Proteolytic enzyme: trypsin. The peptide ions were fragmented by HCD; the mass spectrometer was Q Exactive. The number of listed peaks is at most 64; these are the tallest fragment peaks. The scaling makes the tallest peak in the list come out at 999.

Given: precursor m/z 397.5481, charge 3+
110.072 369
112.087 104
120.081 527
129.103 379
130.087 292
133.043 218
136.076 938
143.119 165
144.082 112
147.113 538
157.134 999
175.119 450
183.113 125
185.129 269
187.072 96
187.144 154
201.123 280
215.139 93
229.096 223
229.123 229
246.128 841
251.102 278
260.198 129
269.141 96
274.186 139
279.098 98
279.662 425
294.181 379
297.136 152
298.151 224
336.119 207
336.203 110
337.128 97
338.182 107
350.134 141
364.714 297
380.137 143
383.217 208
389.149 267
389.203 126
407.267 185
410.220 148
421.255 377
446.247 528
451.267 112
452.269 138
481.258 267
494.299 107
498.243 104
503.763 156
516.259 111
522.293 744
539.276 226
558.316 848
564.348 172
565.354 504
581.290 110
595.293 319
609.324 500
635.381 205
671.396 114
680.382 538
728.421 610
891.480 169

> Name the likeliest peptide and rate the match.
IADYGIHFVR
Probability correct: 0.99

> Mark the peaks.
157.13: a(2), 136.08: imm. Y, 558.32: y(4), 728.42: y(6), 446.25: y(7)^2, 120.08: imm. F, 175.12: y(1), 279.66: y(4)^2, 421.26: y(3), 110.07: imm. H, 364.71: y(6)^2, 251.10: internal-DY-28, 185.13: b(2), 539.28: y(9)^2, 336.12: internal-DYG, 891.48: y(7), 503.76: y(8)^2, 350.13: internal-ADY, 274.19: y(2), 671.40: y(5), 336.20: y(5)^2, 112.09: imm. R-17, 279.10: internal-DY, 187.07: internal-AD

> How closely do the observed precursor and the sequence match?
The m/z calculates to 397.5487, so the error is -1.6 ppm.

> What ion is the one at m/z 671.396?
The ion y(5) accounts for m/z 671.396: the last 5 residues (IHFVR), charge 1+.

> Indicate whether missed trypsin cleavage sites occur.
None.

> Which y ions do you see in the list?
y1, y2, y3, y4, y5, y6, y7, y8 and y9.